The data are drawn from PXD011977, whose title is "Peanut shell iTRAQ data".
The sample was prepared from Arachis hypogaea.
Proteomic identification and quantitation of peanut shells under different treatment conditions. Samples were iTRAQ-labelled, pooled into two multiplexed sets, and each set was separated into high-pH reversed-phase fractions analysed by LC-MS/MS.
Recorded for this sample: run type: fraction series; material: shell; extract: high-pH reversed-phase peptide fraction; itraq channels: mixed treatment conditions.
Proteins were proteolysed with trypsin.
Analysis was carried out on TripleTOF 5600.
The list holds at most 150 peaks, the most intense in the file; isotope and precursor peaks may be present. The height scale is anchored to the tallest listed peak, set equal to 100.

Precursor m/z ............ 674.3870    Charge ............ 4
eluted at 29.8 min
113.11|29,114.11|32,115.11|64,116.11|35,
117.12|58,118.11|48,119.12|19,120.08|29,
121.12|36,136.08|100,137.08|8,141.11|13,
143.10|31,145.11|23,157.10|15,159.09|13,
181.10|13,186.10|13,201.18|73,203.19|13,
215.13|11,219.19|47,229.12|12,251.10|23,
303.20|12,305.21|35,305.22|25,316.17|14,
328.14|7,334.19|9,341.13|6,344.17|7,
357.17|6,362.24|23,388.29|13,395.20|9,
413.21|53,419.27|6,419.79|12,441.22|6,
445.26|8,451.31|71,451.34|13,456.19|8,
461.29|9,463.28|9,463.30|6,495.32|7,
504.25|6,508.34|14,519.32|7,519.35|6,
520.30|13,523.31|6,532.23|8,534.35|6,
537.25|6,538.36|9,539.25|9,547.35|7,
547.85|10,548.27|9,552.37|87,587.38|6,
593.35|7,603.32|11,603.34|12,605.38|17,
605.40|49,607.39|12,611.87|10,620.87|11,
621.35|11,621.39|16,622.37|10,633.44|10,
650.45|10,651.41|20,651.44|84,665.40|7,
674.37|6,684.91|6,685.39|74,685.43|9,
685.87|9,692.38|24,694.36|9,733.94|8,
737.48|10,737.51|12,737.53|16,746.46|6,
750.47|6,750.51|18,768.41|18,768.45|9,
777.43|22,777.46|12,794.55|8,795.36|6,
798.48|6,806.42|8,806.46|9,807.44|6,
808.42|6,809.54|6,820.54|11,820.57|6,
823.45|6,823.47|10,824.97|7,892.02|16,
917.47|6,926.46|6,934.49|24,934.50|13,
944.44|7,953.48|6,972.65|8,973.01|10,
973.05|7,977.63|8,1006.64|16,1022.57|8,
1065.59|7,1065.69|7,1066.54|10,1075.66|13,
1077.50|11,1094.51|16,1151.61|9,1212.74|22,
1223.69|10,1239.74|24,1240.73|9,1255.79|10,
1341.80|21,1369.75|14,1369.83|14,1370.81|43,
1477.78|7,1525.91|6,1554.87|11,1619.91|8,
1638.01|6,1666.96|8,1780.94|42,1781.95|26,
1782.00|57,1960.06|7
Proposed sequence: [iTRAQ8plex]-K[iTRAQ8plex]TPASFEPSIDYVVTK[iTRAQ8plex], probability 99%
Mods: an iTRAQ 8-plex tag on the N-terminus, an iTRAQ 8-plex tag on K1 and an iTRAQ 8-plex tag on K16; Formula: C103[13C]21H200N27[15N]3O35; Calculated monoisotopic mass: 2693.5408 Da; Matched intensity: 41%; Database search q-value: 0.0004; Measured neutral mass: 2693.519 Da
Fragment annotation:
tag reporter 113.11
tag reporter 114.11
tag reporter 115.11
tag reporter 116.11
tag reporter 117.12
tag reporter 118.11
tag reporter 119.12
imm. Y 136.08
imm. Y 13C 137.08
whole tag 305.21
int. PSID 413.21
b2^2+ 419.79
y1 451.31
b4-NH3^2+ 495.32
y2-H2O 534.35
b5^2+ 547.35
y2 552.37
b6-H2O^2+ 611.87
b6^2+ 620.87
y3-H2O 633.44
y3 651.44
b7^2+ 685.39
b8^2+ 733.94
b1 737.51
y4 750.51
b9-H2O^2+ 768.45
b9^2+ 777.43
b2-H2O 820.54
b10-H2O^2+ 824.97
b4 1006.64
b13^2+ 1022.57
b5-H2O 1075.66
b10 1666.96
b11 1782.00
Likely interfering peptide: [iTRAQ8plex]-GTGTANQC[Carbamidomethyl]PTIEGGVESFAFK[iTRAQ8plex]PGK[iTRAQ8plex] (5+, m/z 673.96): y2 508.34, b4 621.35, b5 692.38, b7 934.49, y6 1255.79